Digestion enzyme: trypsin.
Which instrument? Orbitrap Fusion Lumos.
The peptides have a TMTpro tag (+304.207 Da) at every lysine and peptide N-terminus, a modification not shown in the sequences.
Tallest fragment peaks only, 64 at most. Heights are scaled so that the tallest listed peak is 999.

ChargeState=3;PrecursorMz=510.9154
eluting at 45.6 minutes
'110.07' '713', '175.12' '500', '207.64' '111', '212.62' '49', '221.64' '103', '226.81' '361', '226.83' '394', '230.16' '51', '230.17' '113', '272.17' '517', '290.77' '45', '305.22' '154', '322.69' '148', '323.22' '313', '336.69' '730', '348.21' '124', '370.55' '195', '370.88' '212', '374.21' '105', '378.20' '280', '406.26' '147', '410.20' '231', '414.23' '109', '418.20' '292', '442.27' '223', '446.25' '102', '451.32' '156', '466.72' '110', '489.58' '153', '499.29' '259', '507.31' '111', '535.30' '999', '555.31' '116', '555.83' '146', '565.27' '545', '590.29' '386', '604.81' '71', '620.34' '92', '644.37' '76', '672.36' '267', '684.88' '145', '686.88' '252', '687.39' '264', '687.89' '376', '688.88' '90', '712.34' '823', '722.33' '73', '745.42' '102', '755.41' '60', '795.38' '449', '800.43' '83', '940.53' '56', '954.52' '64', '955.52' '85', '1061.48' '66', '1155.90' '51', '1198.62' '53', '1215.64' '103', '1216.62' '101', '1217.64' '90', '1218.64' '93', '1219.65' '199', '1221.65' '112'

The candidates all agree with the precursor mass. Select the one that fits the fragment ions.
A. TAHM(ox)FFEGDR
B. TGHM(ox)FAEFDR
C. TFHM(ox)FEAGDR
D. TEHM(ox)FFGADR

The peptide is TEHM(ox)FFGADR (D).

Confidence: 99%
Peak labels: 175.12 = y1; 418.20 = y4; 565.27 = y5; 712.34 = y6; 406.26 = b1; 535.30 = b2; 672.36 = b3; 336.69 = b3++; 410.20 = b4++; 795.38 = y7-CH4SO; 1061.48 = y9-CH4SO; 507.31 = a2; 644.37 = a3; 489.58 = precursor-CH4SO+++; 110.07 = imm H; 305.22 = intact tag